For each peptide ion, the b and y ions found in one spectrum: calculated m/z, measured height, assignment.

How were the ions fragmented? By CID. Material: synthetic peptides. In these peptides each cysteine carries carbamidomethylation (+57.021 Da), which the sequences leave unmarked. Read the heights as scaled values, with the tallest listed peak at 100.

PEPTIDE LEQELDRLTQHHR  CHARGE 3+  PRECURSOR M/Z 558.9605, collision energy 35
175.119	4	y1+
225.122	1	y3++
243.134	10	b2+
312.178	4	y2+
371.193	4	b3+
442.727	3	b7++
474.268	15	y7++
499.269	3	b8++
500.235	4	b4+
531.781	15	y8++
549.793	27	b9++
577.295	4	y4+
588.323	17	y9++
613.319	1	b5+
652.845	31	y10++
678.343	4	y5+
682.352	5	b11++
716.874	100	y11++
728.346	4	b6+
750.881	8	b12++
781.395	24	y12++
947.528	1	y7+

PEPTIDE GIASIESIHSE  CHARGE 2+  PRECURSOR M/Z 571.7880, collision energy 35
171.113	4	b2+
235.092	7	y2+
242.150	9	b3+
329.182	10	b4+
372.151	37	y3+
407.701	11	y7++
442.266	18	b5+
451.217	2	y8++
454.745	1	b9++
485.235	13	y4+
486.735	33	y9++
498.261	4	b10++
543.277	4	y10++
658.341	6	b7+
701.310	100	y6+
771.425	10	b8+
814.394	25	y7+
901.426	32	y8+
908.484	12	b9+
972.463	30	y9+
995.516	2	b10+

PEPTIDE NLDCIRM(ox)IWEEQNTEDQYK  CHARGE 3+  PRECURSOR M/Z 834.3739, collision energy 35
310.176	6	y2+
341.656	6	y5++
386.692	6	b6++
438.235	8	y3+
460.210	6	b7++
503.192	8	b4+
513.230	8	y8++
516.752	6	b8++
553.262	22	y4+
577.752	11	y9++
609.792	33	b9++
616.276	8	b5+
642.273	11	y10++
674.313	28	b10++
682.304	17	y5+
735.313	22	y11++
738.834	25	b11++
772.377	28	b6+
783.352	36	y6+
791.855	28	y12++
802.863	100	b12++
859.885	14	b13++
865.372	11	y13++
897.395	25	y7+
910.409	19	b14++
919.412	3	b7+
943.423	19	y14++
974.930	28	b15++
1025.453	11	y8+
1032.496	36	b8+
1079.980	6	y16++
1096.473	36	b17++
1137.494	36	y17++
1154.496	25	y9+
1178.004	42	b18++
1218.576	11	b9+
1283.539	19	y10+
1347.618	14	b10+
1469.618	6	y11+
1476.661	3	b11+

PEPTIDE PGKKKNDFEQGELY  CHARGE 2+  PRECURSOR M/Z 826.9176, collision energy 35
283.176	3	b3+
295.165	1	y2+
411.271	4	b4+
522.777	2	b9++
539.366	4	b5+
586.807	9	b10++
609.288	9	y5+
615.317	5	b11++
653.409	3	b6+
679.839	38	b12++
685.833	1	y11++
736.381	100	b13++
738.330	3	y6+
749.880	6	y12++
768.436	18	b7+
778.391	3	y13++
885.399	5	y7+
915.505	6	b8+
1044.547	19	b9+
1114.469	1	y9+
1172.606	8	b10+
1229.627	2	b11+
1242.564	6	y10+
1358.670	2	b12+
1370.659	4	y11+

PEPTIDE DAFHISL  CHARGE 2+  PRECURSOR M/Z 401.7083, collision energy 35
132.102	16	y1+
187.071	33	b2+
219.134	16	y2+
332.218	5	y3+
334.140	2	b3+
336.161	15	b6++
344.195	6	y6++
469.277	10	y4+
471.199	7	b4+
584.283	22	b5+
616.345	100	y5+
671.315	67	b6+

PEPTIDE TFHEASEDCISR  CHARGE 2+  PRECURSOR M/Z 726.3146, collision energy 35
249.123	3	b2+
262.151	2	y2+
386.182	8	b3+
515.225	10	b4+
535.266	10	y4+
586.262	11	b5+
602.257	100	y10++
650.293	6	y5+
673.294	7	b6+
675.791	3	y11++
779.335	8	y6+
802.337	2	b7+
866.367	26	y7+
917.364	8	b8+
937.404	39	y8+
1066.447	25	y9+
1077.394	2	b9+
1190.478	1	b10+
1203.506	3	y10+
1277.510	2	b11+

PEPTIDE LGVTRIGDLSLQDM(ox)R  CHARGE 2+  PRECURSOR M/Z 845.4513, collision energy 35
322.154	25	y2+
812.462	100	b8+
878.440	56	y7+
1368.748	94	b13+

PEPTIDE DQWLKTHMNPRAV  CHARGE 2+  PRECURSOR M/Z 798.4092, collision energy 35
244.093	8	b2+
345.224	2	y3+
412.713	3	y7++
430.172	28	b3+
442.277	32	y4+
463.237	2	y8++
527.285	11	y9++
543.256	15	b4+
556.320	27	y5+
583.827	9	y10++
671.351	2	b5+
676.866	35	y11++
687.361	34	y6+
704.351	12	b11++
739.870	13	b12++
740.896	50	y12++
772.399	14	b6+
824.420	61	y7+
909.458	8	b7+
925.467	100	y8+
1040.498	12	b8+
1053.562	52	y9+
1154.541	21	b9+
1166.646	17	y10+
1352.726	4	y11+

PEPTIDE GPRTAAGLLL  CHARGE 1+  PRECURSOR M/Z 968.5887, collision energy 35
311.183	7	b3+
412.230	9	b4+
483.267	4	b5+
554.305	7	b6+
611.326	11	b7+
658.413	2	y7+
724.410	33	b8+
814.515	60	y8+
837.494	100	b9+
911.567	11	y9+

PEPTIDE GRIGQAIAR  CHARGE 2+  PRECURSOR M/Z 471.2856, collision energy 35
175.119	49	y1+
214.130	25	b2+
215.642	3	y4++
246.156	15	y2+
279.672	1	y5++
292.169	3	b6++
327.214	4	b3+
348.711	2	b7++
359.240	14	y3+
364.724	4	y7++
384.235	5	b4+
430.277	32	y4+
442.775	9	y8++
512.294	10	b5+
558.336	18	y5+
583.331	38	b6+
615.357	100	y6+
696.415	52	b7+
728.441	88	y7+
767.452	63	b8+

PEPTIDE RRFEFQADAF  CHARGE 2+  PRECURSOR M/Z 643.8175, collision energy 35
432.727	2	b6++
460.278	2	b3+
468.246	2	b7++
525.759	100	b8++
561.278	4	b9++
589.320	1	b4+